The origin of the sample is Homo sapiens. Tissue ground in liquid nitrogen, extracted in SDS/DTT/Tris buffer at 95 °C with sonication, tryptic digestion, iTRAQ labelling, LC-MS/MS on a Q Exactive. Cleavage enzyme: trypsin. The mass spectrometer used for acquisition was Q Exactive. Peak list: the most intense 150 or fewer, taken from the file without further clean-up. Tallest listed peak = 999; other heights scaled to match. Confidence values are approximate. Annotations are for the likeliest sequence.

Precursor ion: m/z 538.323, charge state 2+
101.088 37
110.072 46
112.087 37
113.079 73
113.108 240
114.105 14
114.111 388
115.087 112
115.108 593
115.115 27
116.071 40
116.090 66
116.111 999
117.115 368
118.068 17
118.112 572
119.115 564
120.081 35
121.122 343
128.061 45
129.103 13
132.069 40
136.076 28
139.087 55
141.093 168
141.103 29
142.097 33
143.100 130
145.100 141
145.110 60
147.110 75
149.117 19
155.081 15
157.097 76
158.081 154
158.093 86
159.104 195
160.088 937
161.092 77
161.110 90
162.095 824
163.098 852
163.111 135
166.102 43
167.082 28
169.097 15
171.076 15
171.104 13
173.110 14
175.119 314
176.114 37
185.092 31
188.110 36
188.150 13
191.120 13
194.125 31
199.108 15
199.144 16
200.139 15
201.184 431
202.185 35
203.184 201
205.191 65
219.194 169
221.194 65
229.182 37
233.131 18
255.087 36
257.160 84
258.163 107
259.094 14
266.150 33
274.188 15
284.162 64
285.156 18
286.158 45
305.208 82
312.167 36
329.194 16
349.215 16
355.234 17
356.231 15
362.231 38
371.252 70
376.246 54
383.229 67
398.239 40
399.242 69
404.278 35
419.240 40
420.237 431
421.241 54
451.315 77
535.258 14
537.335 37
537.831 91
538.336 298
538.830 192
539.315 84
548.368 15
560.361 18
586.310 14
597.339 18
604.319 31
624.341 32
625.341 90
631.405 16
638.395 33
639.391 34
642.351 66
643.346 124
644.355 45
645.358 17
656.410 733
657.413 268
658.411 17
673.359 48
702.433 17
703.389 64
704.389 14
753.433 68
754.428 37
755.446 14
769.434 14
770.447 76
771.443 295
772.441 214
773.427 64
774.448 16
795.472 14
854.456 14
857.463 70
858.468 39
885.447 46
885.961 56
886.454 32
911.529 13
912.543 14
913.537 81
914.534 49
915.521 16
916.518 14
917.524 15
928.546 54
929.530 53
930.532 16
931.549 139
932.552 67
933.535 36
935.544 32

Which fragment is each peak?
112.087 is Imm-R-NH3; 113.108 is reporter; 114.105 is reporter; 114.111 is reporter; 115.108 is reporter; 115.115 is reporter; 116.111 is reporter; 117.115 is reporter; 118.112 is reporter; 119.115 is reporter; 121.122 is reporter; 158.093 is y1-NH3; 175.119 is y1; 257.160 is y2-NH3; 274.188 is y2; 356.231 is y3-NH3; 420.237 is b1; 421.241 is b1 M+1; 586.310 is b3-H2O; 604.319 is b3; 638.395 is y6-H2O; 639.391 is y6-NH3; 656.410 is y6; 657.413 is y6 M+1; 658.411 is y6 M+2; 703.389 is b4; 704.389 is b4 M+1

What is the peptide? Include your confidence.
- (+304.21)-DPSVVVR (strong, 90%)